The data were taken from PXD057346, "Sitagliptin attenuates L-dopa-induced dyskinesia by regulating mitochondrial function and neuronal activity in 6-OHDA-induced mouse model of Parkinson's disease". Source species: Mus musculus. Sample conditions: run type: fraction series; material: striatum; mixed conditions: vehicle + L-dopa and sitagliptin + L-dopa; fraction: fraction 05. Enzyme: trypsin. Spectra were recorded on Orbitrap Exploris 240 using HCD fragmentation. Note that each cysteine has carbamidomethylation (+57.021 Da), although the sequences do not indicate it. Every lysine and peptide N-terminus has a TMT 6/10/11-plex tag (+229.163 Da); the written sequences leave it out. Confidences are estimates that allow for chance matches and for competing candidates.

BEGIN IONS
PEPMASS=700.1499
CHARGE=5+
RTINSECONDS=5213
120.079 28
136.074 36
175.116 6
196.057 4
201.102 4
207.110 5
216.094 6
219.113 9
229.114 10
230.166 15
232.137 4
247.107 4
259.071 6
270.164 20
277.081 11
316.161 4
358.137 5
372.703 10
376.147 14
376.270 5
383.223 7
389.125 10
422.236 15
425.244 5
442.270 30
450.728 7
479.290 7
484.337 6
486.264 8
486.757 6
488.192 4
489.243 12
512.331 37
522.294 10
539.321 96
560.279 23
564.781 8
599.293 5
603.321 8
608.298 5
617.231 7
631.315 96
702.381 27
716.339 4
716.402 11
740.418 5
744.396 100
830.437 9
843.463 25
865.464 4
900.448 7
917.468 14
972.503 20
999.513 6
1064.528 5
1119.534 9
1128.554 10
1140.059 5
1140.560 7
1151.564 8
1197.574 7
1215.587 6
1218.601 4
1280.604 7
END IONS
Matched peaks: immonium F at 120.079 | immonium Y at 136.074 | y(1) at 175.116 | int(SQ) at 216.094 | int(M[+15.9949]V-CO) at 219.113 | int(VE) at 229.114 | tag ion at 230.166 | y(2) at 232.137 | int(M[+15.9949]V) at 247.107 | int(EM[+15.9949]-H2O) at 259.071 | y(5)²⁺ at 270.164 | int(EM[+15.9949]) at 277.081 | int(VEM[+15.9949]-H2O) at 358.137 | int(VEM[+15.9949]) at 376.147 | int(PMC) at 389.125 | y(4)-NH3 at 425.244 | y(4) at 442.270 | y(8)-NH3²⁺ at 450.728 | int(PMCV) at 488.192 | b(3) at 489.243 | int(PGK) at 512.331 | y(5)-NH3 at 522.294 | y(5) at 539.321 | b(4) at 560.279 | a(5) at 603.321 | int(PMCVE) at 617.231 | b(5) at 631.315 | y(6) at 702.381 | a(6) at 716.402 | int(PGKPM) at 740.418 | b(6) at 744.396 | y(7) at 830.437 | b(7) at 843.463 | b(13)²⁺ at 865.464 | y(8)-NH3 at 900.448 | y(8) at 917.468 | b(8) at 972.503 | y(9) at 1064.528 | b(9) at 1119.534 | y(18)²⁺ at 1140.059 | y(18)²⁺ M+1 at 1140.560 | y(10) at 1151.564 | b(10) at 1218.601 | y(11) at 1280.604
Candidate peptides:
1) SGDAAIVEM[+15.9949]VPGKPMCVESFSQYPPLGR, 99%
Mods: oxidation on M9
Precursor mass error: -13.6 ppm
Matched intensity: 86%
Species: Mus musculus
Observed mass: 3495.713 Da
Residues whose order the peaks leave open: S1-D3, P11-K13, P14-V17, P25-L26